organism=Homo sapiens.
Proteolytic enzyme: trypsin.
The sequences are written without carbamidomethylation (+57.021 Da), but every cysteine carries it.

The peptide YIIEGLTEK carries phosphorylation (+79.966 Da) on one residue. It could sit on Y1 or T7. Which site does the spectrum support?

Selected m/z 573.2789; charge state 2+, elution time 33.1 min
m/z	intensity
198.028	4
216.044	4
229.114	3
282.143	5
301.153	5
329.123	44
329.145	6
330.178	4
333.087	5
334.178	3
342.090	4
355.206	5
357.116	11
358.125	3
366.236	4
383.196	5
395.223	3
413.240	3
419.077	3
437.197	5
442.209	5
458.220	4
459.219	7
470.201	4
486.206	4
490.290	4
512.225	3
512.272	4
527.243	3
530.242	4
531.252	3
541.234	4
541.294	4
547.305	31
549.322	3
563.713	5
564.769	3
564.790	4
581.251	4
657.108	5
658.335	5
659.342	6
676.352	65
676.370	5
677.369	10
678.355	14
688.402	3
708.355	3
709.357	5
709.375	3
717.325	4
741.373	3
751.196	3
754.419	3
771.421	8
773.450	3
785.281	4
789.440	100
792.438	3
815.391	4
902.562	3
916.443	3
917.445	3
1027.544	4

The position is Y1, as in Y[+79.9663]IIEGLTEK. For y_5+ at 547.305, y_6+ at 676.352 and y_7+ at 789.440, Y1 gives a match and placement on T7 gives none.

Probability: 95%
Annotated peaks: a_1+ (216.044); a_2+ (329.123); b_2+ (357.116); y_7++ (395.223); internal IIEG (413.240); a_3+ (442.209); b_3+ (470.201); y_4+ (490.290); y_5+ (547.305); precursor-NH3++ (564.769); y_6-H2O+ (658.335); y_6+ (676.352); y_7-H2O+ (771.421); y_7+ (789.440)